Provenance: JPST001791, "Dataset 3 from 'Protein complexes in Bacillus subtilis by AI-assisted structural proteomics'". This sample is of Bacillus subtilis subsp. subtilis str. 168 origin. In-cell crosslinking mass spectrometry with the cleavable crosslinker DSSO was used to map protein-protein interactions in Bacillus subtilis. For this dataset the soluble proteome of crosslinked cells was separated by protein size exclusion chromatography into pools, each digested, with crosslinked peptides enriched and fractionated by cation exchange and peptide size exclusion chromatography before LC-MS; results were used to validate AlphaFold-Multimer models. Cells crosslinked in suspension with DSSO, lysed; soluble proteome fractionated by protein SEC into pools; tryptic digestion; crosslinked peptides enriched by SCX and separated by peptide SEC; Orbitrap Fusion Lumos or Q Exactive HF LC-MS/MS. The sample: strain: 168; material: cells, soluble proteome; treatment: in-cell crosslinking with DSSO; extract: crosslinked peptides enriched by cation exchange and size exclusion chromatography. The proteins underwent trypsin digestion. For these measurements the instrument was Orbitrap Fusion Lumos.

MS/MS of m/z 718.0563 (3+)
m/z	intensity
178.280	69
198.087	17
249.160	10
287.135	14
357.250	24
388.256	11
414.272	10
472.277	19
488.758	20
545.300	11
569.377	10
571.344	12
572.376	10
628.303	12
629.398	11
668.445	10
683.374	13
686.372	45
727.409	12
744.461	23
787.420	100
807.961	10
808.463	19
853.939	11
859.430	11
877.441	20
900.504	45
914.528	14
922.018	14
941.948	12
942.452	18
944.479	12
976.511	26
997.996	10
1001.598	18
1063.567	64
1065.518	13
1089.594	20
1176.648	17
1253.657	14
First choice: GSAAGSLVAYVLYITDVDPIK (99%)
Elemental formula: C99H158N22O31
Mass error: +0.3 ppm
Residues the ladder does not order: G1-A4, G5-Y10, P19-K21
Peak annotations: 357.25 (y3), 472.28 (y4), 571.34 (y5), 686.37 (y6), 787.42 (y7), 900.50 (y8), 1063.57 (y9), 1176.65 (y10), 287.14 (b4), 877.44 (b10), 976.51 (b11), 1089.59 (b12), 198.09 (b3-H2O), 859.43 (b10-H2O)